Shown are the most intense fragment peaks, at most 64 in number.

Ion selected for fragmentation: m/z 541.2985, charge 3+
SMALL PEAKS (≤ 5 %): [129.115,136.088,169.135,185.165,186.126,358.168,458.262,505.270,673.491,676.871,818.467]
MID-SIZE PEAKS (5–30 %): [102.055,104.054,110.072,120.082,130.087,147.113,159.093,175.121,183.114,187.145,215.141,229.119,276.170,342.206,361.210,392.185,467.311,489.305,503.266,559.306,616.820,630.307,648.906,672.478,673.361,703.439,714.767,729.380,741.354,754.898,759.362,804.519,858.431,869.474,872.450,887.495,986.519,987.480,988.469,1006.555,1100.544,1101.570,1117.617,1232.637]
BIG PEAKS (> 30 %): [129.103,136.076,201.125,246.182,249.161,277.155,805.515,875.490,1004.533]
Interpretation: IYLDIEGDTIKDVK
Probability correct: 99%
Mods: none | Elemental formula: C73H120N16O25 | Theoretical neutral mass: 1620.8611 Da | Bond coverage: 12 of 13 | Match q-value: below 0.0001 | Protein: NIF system FeS cluster assembly, NifU-like (DEACI_1487, A0A8S0Y335) | Protein positions: 39-52 | Residues the ladder does not order: T9-I10
Explained peaks:
imm E	102.055
y1-H2O	129.103
y1-NH3	130.087
imm Y	136.076
y1	147.113
internal TI-CO	187.145
internal LD-CO	201.125
internal TI	215.141
internal LD	229.119
y2	246.182
a2	249.161
b2	277.155
internal LDI	342.206
y3	361.210
internal YLD	392.185
internal DTIK	458.262
y4	489.305
b4	505.270
y10++	559.306
y11++	616.820
y12++	673.361
y6	703.439
b6-H2O	729.380
y13++	754.898
y7	818.467
y8	875.490
y9-H2O	986.519
y9	1004.533
y10	1117.617
y11	1232.637

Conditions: Source organism: Acididesulfobacillus acetoxydans. Sample details: strain: DSM 29876; material: cells; medium: anoxic basal medium with glycerol and yeast extract; time: mid-exponential phase; treatment: nitrate as electron acceptor (20 mM nitrate). The proteins were cleaved with trypsin. MS instrument: Orbitrap Exploris 480 | fragmentation: HCD.